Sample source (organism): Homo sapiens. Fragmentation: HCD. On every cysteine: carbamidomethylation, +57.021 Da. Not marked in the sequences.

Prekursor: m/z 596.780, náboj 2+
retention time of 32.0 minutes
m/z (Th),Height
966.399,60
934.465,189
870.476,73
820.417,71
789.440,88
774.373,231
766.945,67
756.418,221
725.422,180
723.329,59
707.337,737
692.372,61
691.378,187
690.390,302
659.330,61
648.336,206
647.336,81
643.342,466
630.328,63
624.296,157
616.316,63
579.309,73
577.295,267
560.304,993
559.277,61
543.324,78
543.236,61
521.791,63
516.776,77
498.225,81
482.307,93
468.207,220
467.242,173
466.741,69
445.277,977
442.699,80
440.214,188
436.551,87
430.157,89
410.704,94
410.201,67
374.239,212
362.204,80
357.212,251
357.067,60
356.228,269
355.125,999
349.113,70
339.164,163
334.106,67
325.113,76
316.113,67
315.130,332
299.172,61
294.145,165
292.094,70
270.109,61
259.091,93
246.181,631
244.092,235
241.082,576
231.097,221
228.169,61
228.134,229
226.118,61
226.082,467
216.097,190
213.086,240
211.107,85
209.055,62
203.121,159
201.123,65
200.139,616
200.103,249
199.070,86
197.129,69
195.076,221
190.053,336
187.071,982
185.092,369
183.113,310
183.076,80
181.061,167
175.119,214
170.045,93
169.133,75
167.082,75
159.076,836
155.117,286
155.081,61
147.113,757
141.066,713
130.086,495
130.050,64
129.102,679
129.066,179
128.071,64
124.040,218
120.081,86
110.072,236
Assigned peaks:
129.10 → y(1)-H2O
130.09 → y(1)-NH3
147.11 → y(1)
228.17 → y(2)-H2O
231.10 → a(2)
241.08 → b(2)-H2O
246.18 → y(2)
259.09 → b(2)
299.17 → internal-AQV
315.13 → internal-DAQ
334.11 → internal-M[Oxidation]DA
355.13 → b(3)-H2O
356.23 → y(3)-H2O
357.21 → y(3)-NH3
374.24 → y(3)
445.28 → y(4)
468.21 → b(4)-H2O
560.30 → y(5)
643.34 → y(6)-CH4SO
707.34 → y(6)
820.42 → y(7)
934.47 → y(8)
Candidates, best first:
1. EENLM[Oxidation]DAQVK (confidence 99%)
Modified residues: oxidation on M5
Molecular formula: C48H81N13O20S
Calculated mass: 1191.5442 Da
Bonds covered: 8 of 9
From protein: T-complex protein 1 subunit theta (CCT8, P50990)
Organism: Homo sapiens
Neutral mass: 1191.545 Da
Order not shown by the fragments: none